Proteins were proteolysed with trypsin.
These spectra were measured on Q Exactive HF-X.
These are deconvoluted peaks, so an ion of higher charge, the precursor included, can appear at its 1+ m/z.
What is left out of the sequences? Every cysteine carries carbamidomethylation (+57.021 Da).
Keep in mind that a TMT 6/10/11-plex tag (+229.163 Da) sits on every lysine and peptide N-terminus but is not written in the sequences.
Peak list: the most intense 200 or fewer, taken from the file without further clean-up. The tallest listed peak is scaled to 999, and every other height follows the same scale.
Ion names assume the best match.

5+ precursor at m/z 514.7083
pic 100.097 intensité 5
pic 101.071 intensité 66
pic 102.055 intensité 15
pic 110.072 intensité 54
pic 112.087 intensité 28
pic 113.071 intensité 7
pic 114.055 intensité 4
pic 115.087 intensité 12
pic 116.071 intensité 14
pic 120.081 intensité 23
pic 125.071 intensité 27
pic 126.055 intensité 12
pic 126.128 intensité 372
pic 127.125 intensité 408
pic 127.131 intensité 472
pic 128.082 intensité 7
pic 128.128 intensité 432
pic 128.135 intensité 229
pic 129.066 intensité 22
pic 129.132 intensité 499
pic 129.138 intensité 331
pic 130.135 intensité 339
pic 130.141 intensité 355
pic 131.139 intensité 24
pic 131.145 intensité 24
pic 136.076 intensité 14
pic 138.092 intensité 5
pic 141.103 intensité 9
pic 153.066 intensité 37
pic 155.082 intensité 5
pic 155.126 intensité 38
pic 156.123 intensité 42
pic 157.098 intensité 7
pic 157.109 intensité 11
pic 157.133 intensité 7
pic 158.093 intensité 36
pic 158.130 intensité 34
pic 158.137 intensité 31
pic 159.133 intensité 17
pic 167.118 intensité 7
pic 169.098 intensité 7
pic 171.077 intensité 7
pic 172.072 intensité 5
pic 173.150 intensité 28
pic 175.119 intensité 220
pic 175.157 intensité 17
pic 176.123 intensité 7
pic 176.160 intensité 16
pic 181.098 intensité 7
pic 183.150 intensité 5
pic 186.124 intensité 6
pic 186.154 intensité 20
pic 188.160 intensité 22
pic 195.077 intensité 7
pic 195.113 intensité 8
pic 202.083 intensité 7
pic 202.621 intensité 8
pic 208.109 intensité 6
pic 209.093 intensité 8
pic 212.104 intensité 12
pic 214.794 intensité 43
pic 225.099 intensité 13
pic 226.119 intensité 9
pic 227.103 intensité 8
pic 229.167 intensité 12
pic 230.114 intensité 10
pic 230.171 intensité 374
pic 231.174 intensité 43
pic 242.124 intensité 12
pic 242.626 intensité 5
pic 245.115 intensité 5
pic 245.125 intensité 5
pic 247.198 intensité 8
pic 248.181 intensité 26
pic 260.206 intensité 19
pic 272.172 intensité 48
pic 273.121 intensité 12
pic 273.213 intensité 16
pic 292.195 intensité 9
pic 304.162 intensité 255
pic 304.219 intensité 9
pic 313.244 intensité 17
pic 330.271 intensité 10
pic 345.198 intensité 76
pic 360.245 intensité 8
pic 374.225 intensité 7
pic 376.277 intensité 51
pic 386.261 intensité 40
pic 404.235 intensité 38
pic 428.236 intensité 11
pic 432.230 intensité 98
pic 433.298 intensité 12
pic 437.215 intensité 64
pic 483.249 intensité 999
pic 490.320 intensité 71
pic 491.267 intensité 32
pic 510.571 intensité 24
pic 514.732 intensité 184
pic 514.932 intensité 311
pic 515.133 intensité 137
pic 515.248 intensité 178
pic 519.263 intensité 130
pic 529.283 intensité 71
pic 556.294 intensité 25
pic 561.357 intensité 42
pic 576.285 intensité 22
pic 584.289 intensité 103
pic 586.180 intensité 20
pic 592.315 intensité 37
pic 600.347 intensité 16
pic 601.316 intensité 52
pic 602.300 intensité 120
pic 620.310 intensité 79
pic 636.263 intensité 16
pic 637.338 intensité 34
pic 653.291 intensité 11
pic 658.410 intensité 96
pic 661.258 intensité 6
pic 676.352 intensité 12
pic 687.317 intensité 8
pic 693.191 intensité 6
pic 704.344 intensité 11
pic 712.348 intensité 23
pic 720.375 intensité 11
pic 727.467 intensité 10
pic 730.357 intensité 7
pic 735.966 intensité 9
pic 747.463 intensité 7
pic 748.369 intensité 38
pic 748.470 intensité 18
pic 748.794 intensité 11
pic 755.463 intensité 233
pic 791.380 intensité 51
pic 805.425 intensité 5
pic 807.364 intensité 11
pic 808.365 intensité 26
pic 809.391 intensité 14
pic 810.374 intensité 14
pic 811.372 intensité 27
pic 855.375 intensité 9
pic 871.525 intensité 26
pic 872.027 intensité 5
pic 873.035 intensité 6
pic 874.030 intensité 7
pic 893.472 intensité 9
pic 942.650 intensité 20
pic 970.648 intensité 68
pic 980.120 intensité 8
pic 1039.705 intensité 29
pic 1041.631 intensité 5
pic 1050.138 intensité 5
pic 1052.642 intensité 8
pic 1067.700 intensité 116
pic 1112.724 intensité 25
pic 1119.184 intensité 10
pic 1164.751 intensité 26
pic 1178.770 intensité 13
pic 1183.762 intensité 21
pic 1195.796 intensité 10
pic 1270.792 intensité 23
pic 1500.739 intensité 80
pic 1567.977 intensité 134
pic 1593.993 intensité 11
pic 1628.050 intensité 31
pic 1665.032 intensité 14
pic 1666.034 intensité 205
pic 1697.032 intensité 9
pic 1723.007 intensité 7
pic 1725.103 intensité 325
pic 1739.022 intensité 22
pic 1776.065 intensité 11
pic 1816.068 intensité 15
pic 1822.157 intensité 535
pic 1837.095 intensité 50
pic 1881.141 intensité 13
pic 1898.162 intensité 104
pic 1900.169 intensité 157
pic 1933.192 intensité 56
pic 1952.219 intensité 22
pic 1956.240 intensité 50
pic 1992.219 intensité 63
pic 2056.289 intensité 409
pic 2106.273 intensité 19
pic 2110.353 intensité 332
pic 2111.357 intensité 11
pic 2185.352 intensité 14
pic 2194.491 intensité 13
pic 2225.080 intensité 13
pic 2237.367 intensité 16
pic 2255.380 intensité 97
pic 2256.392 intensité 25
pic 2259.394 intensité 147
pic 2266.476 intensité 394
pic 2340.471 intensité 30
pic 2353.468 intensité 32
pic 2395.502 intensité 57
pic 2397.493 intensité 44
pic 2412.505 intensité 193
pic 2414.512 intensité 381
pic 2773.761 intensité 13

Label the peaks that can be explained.
  1822.157 y12
  129.132 reporter
  127.131 reporter
  128.128 reporter
  127.125 reporter
  230.171 cleaved tag
  126.128 reporter
  130.141 reporter
  130.135 reporter
  129.138 reporter
  1725.103 y11
  755.463 y6
  128.135 reporter
  519.263 b3
  602.300 b4-H2O
  1067.700 int(PPKSAK)
  432.230 b2
  658.410 y5
  620.310 b4
  345.198 b1
  490.320 y3
  970.648 int(PKSAK)
  101.071 imm. Q
  1933.192 y13-NH3
  376.277 y1
  231.174 cleaved tag isotope
  561.357 y4
  404.235 a2
  748.369 b5
  592.315 a4
  491.267 a3
  1628.050 y10
  1112.724 y7
  131.145 reporter
  131.139 reporter
  1270.792 y9
  1183.762 y8
  433.298 y2
  720.375 a5
  226.119 int(PAG)
  730.357 b5-H2O

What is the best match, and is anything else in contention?
#1 DSSTQPPKSAKPPAGGK - almost certain, 99%

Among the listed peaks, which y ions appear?
y1, y2, y3, y4, y5, y6, y7, y8, y9, y10, y11 and y12.

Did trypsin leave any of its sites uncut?
1, C-terminal to K8.